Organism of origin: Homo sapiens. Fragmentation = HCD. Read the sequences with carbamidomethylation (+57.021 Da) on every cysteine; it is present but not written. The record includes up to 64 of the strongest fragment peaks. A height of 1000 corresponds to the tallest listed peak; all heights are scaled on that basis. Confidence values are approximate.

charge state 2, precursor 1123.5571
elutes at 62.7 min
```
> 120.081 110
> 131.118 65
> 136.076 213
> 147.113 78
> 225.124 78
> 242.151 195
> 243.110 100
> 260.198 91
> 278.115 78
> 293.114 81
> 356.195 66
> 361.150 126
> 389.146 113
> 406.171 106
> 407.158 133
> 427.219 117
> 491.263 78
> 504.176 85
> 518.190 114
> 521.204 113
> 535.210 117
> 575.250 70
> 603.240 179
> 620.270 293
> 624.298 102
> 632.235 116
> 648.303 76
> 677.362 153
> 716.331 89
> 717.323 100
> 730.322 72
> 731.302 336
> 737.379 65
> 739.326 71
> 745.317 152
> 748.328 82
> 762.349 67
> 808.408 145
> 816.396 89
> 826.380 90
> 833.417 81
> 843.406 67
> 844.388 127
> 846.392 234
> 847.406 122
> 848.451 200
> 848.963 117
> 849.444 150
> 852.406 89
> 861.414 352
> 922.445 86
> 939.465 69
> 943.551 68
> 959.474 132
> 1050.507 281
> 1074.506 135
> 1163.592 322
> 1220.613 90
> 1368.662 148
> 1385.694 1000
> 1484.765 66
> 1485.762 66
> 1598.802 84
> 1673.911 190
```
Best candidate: IQGGYENVPTIDIHMNQIGF - 90%
Mods: none | Molecular formula: C100H152N26O31S | Explained intensity: 48% | Observed mass: 2245.100 Da
Assignments: imm(F) (120.081), imm(Y) (136.076), b2-NH3 (225.124), b2 (242.151), internal QGG (243.110), internal GGY (278.115), b4 (356.195), internal YEN-H2O (389.146), internal QGGY (406.171), internal YEN (407.158), internal PTID (427.219), b6 (648.303), internal PTIDIH (677.362), b7-NH3 (745.317), b7 (762.349), a8 (833.417), b8-H2O (843.406), b8-NH3 (844.388), y7 (846.392), b8 (861.414), y8 (959.474), y9 (1074.506), y12-NH3 (1368.662), y12 (1385.694), y13 (1484.765), y13+i (1485.762), y14 (1598.802)